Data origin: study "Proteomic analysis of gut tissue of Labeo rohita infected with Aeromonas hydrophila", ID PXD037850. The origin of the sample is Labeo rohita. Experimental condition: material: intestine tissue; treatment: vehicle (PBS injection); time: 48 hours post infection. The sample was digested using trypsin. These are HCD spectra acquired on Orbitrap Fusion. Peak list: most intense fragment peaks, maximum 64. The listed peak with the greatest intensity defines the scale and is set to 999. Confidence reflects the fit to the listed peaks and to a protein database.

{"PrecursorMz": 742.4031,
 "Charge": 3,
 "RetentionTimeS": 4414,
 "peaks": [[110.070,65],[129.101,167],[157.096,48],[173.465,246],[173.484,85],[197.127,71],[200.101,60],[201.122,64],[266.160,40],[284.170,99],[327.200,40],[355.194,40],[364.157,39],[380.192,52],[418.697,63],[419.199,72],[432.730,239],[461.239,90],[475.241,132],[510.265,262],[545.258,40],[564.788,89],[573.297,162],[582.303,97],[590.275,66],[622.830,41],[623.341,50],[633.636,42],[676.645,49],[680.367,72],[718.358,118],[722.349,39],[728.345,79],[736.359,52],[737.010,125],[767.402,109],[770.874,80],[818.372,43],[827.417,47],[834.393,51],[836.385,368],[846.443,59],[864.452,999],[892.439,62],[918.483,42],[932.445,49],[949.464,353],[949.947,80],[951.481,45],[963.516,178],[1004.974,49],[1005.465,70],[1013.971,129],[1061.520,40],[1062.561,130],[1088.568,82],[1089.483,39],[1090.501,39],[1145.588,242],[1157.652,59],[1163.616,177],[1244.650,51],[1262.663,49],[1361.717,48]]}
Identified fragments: 864.45 y(8), 836.39 b(7), 949.46 b(8), 510.27 y(4), 1145.59 b(10)-H2O, 432.73 y(8)++, 963.52 y(9), 1163.62 b(10), 129.10 y(1)-H2O, 573.30 b(10)-H2O++, 475.24 b(8)++, 1062.56 b(9), 767.40 y(7), 284.17 y(2), 582.30 b(10)++, 680.37 y(6), 197.13 VP internal, 110.07 immonium H, 201.12 TV internal, 418.70 b(7)++, 846.44 y(8)-H2O, 380.19 b(3), 1244.65 b(11)-H2O, 623.34 y(5), 1262.66 b(11), 932.45 b(8)-NH3, 1361.72 b(12), 818.37 b(7)-H2O, 622.83 b(11)-H2O++, 266.16 y(2)-H2O, 355.19 PSGL internal, 722.35 b(6), 364.16 PEH internal
Candidate: ELHLDNNILTVVPSGLPEHK
Conf.: very high, 99%
Modified residues: none
Precursor error: +1.0 ppm
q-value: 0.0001
Neutral mass: 2224.187 Da
Order not shown by the fragments: E1-H3, L4-N6, P17-E18, H19-K20